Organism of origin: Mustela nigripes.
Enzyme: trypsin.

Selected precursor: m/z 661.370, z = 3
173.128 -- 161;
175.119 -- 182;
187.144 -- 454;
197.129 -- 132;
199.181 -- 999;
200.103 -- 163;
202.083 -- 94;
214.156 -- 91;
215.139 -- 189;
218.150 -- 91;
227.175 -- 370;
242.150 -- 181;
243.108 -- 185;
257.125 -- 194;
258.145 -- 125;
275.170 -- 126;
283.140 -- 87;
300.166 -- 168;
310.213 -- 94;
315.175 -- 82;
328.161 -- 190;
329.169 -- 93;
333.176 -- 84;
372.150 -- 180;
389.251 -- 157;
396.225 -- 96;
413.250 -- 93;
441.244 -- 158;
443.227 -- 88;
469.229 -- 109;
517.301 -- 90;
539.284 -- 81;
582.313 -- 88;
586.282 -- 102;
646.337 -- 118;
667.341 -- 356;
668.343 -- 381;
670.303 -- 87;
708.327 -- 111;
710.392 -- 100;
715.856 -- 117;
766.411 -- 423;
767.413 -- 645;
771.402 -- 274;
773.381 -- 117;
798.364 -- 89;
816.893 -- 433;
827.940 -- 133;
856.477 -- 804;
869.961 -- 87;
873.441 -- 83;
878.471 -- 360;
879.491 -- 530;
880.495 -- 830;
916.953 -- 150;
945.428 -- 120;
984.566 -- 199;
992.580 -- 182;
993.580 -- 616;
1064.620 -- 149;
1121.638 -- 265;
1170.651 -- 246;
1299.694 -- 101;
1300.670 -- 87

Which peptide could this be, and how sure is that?
LLTINQEWKPIEELQK
Certainty: 0.99
Runners-up: n/a

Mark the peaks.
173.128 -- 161 unassigned;
175.119 -- 182 unassigned;
187.144 -- 454 unassigned;
197.129 -- 132 unassigned;
199.181 -- 999 a2;
200.103 -- 163 unassigned;
202.083 -- 94 unassigned;
214.156 -- 91 unassigned;
215.139 -- 189 unassigned;
218.150 -- 91 unassigned;
227.175 -- 370 b2;
242.150 -- 181 unassigned;
243.108 -- 185 unassigned;
257.125 -- 194 unassigned;
258.145 -- 125 y2-NH3;
275.170 -- 126 y2;
283.140 -- 87 unassigned;
300.166 -- 168 unassigned;
310.213 -- 94 b3-H2O;
315.175 -- 82 unassigned;
328.161 -- 190 unassigned;
329.169 -- 93 unassigned;
333.176 -- 84 unassigned;
372.150 -- 180 NQE internal;
389.251 -- 157 unassigned;
396.225 -- 96 unassigned;
413.250 -- 93 unassigned;
441.244 -- 158 unassigned;
443.227 -- 88 unassigned;
469.229 -- 109 PIEE internal;
517.301 -- 90 y4;
539.284 -- 81 unassigned;
582.313 -- 88 PIEEL internal;
586.282 -- 102 unassigned;
646.337 -- 118 y5;
667.341 -- 356 unassigned;
668.343 -- 381 unassigned;
670.303 -- 87 unassigned;
708.327 -- 111 unassigned;
710.392 -- 100 unassigned;
715.856 -- 117 unassigned;
766.411 -- 423 unassigned;
767.413 -- 645 unassigned;
771.402 -- 274 y12^2;
773.381 -- 117 unassigned;
798.364 -- 89 unassigned;
816.893 -- 433 unassigned;
827.940 -- 133 y13^2;
856.477 -- 804 y7;
869.961 -- 87 y14-NH3^2;
873.441 -- 83 unassigned;
878.471 -- 360 y14^2;
879.491 -- 530 unassigned;
880.495 -- 830 unassigned;
916.953 -- 150 unassigned;
945.428 -- 120 unassigned;
984.566 -- 199 y8;
992.580 -- 182 unassigned;
993.580 -- 616 unassigned;
1064.620 -- 149 unassigned;
1121.638 -- 265 unassigned;
1170.651 -- 246 y9;
1299.694 -- 101 y10;
1300.670 -- 87 unassigned
Probably mixed in: GAAGALLVYDITR/2 at m/z 660.37, with 175.119 y1, 200.103 b3, 257.125 b4, 328.161 b5, 389.251 y3, 441.244 b6, 667.341 y5, 766.411 y6, 879.491 y7, 992.580 y8